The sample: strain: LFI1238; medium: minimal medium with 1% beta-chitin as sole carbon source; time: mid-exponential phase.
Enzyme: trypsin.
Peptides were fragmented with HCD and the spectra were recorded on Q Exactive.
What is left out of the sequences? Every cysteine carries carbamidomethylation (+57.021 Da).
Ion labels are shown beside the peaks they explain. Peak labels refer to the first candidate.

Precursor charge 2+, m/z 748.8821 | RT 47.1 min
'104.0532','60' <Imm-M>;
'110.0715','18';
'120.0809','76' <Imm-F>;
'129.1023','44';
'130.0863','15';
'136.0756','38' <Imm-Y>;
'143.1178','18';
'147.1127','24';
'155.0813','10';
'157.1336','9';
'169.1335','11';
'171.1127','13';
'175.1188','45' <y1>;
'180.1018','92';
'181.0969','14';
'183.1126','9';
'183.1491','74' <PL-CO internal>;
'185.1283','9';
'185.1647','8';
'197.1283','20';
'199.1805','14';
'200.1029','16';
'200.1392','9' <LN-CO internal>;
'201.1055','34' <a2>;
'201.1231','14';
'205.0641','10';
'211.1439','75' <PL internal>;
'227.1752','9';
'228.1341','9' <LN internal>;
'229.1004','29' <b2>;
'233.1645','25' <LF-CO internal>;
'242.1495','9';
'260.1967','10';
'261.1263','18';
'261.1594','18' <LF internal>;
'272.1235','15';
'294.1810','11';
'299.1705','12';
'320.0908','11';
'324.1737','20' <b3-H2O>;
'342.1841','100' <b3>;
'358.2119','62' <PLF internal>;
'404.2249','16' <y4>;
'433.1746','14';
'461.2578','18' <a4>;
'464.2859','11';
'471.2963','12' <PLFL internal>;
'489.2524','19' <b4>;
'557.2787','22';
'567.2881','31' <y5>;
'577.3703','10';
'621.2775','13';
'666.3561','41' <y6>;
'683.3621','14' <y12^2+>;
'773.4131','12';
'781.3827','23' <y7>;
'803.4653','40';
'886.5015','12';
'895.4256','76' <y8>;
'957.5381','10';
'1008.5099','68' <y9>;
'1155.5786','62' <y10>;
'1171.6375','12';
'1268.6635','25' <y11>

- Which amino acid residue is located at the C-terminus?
  Arginine, R.

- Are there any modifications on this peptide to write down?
  No modification to report.

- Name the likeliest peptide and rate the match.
  * MPLFLNDVYSAAR: secure, 99%
Apparently also in the isolation window: IM(+15.99)GDLM(+15.99)PELGFLK, 2+, precursor 748.38. Ions: 147.1127 (y1); 260.1967 (y2); 261.1263 (b2); 433.1746 (b4); 464.2859 (y4); 577.3703 (y5); 803.4653 (y7)